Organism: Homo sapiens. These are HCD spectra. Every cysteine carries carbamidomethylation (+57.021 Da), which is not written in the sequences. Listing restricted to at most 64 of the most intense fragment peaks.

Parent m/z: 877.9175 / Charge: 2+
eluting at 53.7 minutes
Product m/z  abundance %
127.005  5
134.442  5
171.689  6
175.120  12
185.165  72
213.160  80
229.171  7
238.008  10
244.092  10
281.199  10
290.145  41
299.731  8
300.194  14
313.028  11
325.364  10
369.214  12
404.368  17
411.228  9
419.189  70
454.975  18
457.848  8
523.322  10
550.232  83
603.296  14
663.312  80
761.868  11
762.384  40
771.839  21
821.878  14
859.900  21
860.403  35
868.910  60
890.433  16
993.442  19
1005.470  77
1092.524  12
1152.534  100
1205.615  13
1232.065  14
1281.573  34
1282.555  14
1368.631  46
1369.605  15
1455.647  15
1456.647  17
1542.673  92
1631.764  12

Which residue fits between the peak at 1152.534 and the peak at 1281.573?
The separation is 129.039, consistent with glutamate (E) at residue mass 129.043.

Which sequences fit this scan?
1) LVSSSEFDQVLMEDR, probability 99%

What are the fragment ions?
175.120 -> y1 | 185.165 -> a2 | 213.160 -> b2 | 244.092 -> internal-DQ | 290.145 -> y2 | 300.194 -> b3 | 369.214 -> b4-H2O | 419.189 -> y3 | 550.232 -> y4 | 603.296 -> b6 | 663.312 -> y5 | 762.384 -> y6 | 771.839 -> y13++ | 868.910 -> parent-H2O++ | 890.433 -> y7 | 993.442 -> b9 | 1005.470 -> y8 | 1092.524 -> b10 | 1152.534 -> y9 | 1205.615 -> b11 | 1281.573 -> y10 | 1368.631 -> y11 | 1455.647 -> y12 | 1456.647 -> y12 isotope | 1542.673 -> y13

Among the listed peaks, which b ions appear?
b2, b3, b6, b9, b10 and b11.

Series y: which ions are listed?
y1, y2, y3, y4, y5, y6, y7, y8, y9, y10, y11, y12 and y13.

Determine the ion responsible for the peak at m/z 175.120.
At m/z 175.120: y1, corresponding to the last residue (R), charge 1+.

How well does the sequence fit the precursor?
Expected m/z 877.9169; deviation +0.7 ppm.